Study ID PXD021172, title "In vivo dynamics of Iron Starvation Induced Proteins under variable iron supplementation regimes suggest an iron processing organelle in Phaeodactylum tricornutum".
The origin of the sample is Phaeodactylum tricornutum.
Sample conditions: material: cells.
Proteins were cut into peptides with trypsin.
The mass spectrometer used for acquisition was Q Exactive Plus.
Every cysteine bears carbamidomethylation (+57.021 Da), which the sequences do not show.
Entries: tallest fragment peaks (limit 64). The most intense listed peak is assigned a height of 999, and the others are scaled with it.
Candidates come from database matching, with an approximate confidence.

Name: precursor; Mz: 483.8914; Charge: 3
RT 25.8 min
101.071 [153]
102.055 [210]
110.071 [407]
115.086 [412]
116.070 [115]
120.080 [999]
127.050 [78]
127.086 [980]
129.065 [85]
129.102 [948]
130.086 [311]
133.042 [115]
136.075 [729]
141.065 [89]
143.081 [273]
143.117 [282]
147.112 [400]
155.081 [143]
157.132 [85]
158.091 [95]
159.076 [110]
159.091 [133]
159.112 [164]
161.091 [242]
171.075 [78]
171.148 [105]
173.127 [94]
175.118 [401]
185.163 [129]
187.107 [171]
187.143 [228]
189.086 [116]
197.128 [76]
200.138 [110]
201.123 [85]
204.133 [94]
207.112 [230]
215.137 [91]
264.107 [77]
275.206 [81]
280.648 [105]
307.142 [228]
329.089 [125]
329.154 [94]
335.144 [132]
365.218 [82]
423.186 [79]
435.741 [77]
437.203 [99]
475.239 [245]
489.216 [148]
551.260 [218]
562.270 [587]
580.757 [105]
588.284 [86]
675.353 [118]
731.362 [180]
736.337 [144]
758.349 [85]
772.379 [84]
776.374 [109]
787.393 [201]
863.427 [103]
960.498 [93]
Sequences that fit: {"AAFTDAHGQPFCK": "firm, 99%"}
Modifications: only the fixed ones | Calculated monoisotopic mass: 1448.6507 Da | Share of listed intensity explained: 36% | Bonds covered: 7 of 12 | Protein: AB hydrolase-1 domain-containing protein (PTTT1_LOCUS34628, A0A8J9X701) | Residues: 155-167 | Organism: Phaeodactylum tricornutum | Residues whose order the peaks leave open: T4-A6, G8-Q9, P10-F11
Marked peaks:
- immonium F, 120.080
- y1-H2O, 129.102
- a2, 115.086
- immonium H, 110.071
- y1, 147.112
- y1-NH3, 130.086
- b2, 143.081
- y2, 307.142
- y4, 551.260
- immonium Q, 101.071
- y6, 736.337
- immonium C(cam), 133.042
- y10++, 580.757
- y7++, 437.203